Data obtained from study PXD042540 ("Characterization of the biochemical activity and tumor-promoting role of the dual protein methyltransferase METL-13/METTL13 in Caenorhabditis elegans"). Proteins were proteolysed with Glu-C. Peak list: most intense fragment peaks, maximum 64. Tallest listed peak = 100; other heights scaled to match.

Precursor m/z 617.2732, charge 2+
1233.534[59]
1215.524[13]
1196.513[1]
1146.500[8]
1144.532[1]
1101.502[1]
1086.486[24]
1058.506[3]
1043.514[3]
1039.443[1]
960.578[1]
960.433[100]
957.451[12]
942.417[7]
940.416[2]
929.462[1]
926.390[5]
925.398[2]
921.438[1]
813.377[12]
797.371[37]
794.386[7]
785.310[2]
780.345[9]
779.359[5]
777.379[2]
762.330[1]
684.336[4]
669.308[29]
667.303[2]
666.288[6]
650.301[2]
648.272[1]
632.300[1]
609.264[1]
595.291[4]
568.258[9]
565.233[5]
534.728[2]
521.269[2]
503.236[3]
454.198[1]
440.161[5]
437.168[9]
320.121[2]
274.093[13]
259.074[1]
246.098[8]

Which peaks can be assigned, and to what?
y3	440.161
internal-YQTK	521.269
b4	565.233
y4	568.258
b5-18	648.272
b5	666.288
y5	669.308
y6-18	779.359
y6-17	780.345
b6	794.386
y6	797.371
b7-17	940.416
y7-18	942.417
b7	957.451
y7	960.433
b8	1086.486
y8	1146.500
parent	1233.534

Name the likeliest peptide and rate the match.
1. SWYQTKYEE - confident

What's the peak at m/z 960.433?
The ion y7 accounts for m/z 960.433: the last 7 residues (YQTKYEE), charge 1+.

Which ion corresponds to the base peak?
Peak m/z 960.433 -> y7: the last 7 residues (YQTKYEE), charge 1+.

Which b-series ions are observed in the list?
b4, b5, b6, b7 and b8.